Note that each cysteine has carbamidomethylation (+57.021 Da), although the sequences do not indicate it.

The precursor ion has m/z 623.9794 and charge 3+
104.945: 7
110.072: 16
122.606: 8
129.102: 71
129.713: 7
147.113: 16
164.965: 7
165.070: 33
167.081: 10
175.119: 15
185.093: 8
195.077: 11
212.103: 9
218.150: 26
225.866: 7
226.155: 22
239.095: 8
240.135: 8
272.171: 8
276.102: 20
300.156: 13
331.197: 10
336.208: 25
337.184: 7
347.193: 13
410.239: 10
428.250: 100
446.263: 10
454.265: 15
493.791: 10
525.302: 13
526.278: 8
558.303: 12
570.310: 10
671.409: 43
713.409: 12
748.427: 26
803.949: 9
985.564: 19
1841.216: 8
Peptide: not identified

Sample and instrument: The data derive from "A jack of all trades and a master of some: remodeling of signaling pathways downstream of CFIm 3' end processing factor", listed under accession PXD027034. Sample species: Homo sapiens. The sample: material: cultured cells (cell line). For these measurements the instrument was Q Exactive HF.